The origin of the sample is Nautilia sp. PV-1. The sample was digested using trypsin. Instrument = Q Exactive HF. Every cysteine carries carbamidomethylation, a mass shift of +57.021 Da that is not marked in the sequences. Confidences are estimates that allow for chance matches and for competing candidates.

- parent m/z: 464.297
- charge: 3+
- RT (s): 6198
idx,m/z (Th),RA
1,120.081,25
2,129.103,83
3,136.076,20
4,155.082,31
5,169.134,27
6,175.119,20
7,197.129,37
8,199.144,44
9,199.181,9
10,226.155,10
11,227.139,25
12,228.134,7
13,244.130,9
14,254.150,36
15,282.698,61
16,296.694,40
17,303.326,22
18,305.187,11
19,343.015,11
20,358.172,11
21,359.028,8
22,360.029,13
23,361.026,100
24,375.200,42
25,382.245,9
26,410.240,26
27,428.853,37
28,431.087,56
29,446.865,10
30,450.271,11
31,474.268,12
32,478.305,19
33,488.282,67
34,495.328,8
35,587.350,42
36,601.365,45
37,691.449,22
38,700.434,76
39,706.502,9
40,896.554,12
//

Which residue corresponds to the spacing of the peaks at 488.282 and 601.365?
Taking the difference yields 113.083, in agreement with leucine or isoleucine (L/I), residue mass 113.084.

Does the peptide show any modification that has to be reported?
No, none.

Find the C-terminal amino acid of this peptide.
Lysine (K)

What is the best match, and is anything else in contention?
LKPGVPVVLLNNK
P(correct): 0.99

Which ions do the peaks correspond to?
375.200 y3
488.282 y4
601.365 y5
700.434 y6
896.554 y8
495.328 b5
296.694 b6(2+)
691.449 b7
129.103 y1-H2O
244.130 y2-NH3
358.172 y3-NH3
478.305 b5-NH3
254.150 int. PGV
382.245 int. KPGV
450.271 int. PGVPV

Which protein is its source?
Hydrogenase accessory protein HypB (hypB, B9L932, Nautilia profundicola), residues 199 to 211.

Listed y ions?
y3, y4, y5, y6 and y8.

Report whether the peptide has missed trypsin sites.
None present.